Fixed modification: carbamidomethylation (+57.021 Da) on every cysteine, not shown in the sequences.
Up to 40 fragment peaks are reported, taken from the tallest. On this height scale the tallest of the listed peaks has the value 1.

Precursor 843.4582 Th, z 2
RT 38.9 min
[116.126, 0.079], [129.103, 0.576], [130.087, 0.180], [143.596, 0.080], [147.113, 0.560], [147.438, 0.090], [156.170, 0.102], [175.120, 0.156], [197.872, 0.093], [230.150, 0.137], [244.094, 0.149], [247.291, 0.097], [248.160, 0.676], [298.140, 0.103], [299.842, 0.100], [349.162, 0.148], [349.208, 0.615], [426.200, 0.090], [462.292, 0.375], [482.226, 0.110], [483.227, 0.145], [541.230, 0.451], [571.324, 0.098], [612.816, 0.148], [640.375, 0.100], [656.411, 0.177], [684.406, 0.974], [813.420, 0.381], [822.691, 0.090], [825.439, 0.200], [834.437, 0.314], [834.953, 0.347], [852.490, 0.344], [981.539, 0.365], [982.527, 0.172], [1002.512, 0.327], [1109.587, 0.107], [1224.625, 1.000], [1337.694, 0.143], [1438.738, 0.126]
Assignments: 147.113 [y1 +K], 248.160 [y2 +T], 349.208 [y3 +T], 462.292 [y4 +L], 1002.512 [y9], 571.324 [b5], 684.406 [b6 +L], 852.490 [b8 +PA], 981.539 [b9 +E], 1109.587 [b10 +Q], 1224.625 [b11 +D], 612.816 [b11(2+)], 1337.694 [b12 +L], 1438.738 [b13 +T], 129.103 [y1-18], 130.087 [y1-17], 230.150 [y2-18], 656.411 [a6], 834.953 [parent-17(2+)], 244.094 [int. QD], 298.140 [int. PAE], 426.200 [int. PAEQ], 541.230 [int. PAEQD]
Potential peptides:
- ALRETLPAEQDLTTK 99%
PTMs: none
Monoisotopic mass: 1684.8996 Da
Mass error: +1.4 ppm
Share of listed intensity explained: 77%
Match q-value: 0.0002
Protein: Proteasome subunit alpha type-1 (PSMA1, P25786)
Species: Homo sapiens
Order not shown by the fragments: A1-T5, P7-A8

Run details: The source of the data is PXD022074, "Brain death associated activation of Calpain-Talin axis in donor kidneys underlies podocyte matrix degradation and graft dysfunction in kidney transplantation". Sample: Homo sapiens. Digestion of the proteins employed trypsin. Mass spectrometer used: Q Exactive HF.